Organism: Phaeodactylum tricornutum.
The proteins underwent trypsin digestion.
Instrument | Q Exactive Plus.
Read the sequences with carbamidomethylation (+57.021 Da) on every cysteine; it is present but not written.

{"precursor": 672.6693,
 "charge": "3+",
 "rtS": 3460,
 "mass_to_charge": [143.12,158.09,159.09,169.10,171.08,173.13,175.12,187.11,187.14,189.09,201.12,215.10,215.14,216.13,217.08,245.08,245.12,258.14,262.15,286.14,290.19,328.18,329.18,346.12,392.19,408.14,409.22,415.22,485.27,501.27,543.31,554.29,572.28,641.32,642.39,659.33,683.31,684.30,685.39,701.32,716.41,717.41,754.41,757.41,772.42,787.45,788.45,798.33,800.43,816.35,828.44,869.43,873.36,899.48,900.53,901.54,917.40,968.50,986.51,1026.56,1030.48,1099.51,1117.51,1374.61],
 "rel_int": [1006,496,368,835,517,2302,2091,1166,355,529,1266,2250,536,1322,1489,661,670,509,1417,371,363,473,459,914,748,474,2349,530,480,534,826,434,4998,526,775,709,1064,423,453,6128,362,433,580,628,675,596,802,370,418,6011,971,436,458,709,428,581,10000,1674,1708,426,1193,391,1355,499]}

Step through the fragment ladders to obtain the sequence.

Charge 3+ and m/z 672.6693 put the neutral mass of the precursor at 2014.986 Da.

y ladder from the C-terminus, baseline water + proton = 19.018:
y1 175.12: +156.10 = R
y2 262.15: +87.03 = S
y3 409.22: +147.07 = F
y4 572.28: +163.06 = Y
y5 701.32: +129.04 = E
y6 816.35: +115.03 = D
y7 917.40: +101.05 = T
y8 1030.48: +113.08 = L/I
y9 1117.51: +87.03 = S
y ion 1374.61: +257.10 = a gap that may be A + W, or C(+57.02) + P, or E + Q (this step gives no order)
Whole peptide (MH+) minus the last y ion: 641.38 = an unresolved gap

Stepping through the b ions from the N-terminus, beginning from a proton (1.007):
b2 215.10: +214.09 = a gap that may be D + V (this step gives no order)
b3 328.18: +113.08 = L/I
b4 415.22: +87.04 = S
b5 543.31: +128.09 = K
b7 757.41: +214.10 = a gap that may be D + V (this step gives no order)
b8 828.44: +71.03 = A
b9 899.48: +71.04 = A
b10 986.51: +87.03 = S

Given the precursor mass, the b ion at 543.31 and the y ion at 1374.61 break bonds that are 99.08 apart: V
Given the precursor mass, the b ion at 757.41 and the y ion at 1374.61 break bonds that are 115.02 apart: D

Sequence with mass gaps: {214.09}LSKVDAASLTDEYFSR. L = Leu or Ile.

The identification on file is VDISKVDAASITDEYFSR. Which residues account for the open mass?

214.09 = VD (calculated 214.095)
The peptide's calculated mass is 2014.985 Da.

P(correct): 0.99
Annotation: 917.40 (y7), 701.32 (y5), 816.35 (y6), 572.28 (y4), 409.22 (y3), 173.13 (internal IS-28), 215.10 (b2), 175.12 (y1), 986.51 (b10), 968.50 (b10-18), 217.08 (internal TD), 262.15 (y2), 1117.51 (y9), 216.13 (internal SK), 201.12 (internal IS), 1030.48 (y8), 187.11 (a2), 683.31 (y5-18), 828.44 (b8), 346.12 (internal TDE), 543.31 (b5), 392.19 (y3-17), 899.48 (b9), 245.12 (y2-17), 245.08 (internal DE), 757.41 (b7), 215.14 (internal IT), 415.22 (b4), 189.09 (internal TD-28), 1374.61 (y12), 158.09 (y1-17), 408.14 (internal DEY), 328.18 (b3), 684.30 (y5-17), 1099.51 (y9-18), 286.14 (internal VDA), 798.33 (y6-18), 187.14 (internal IT-28)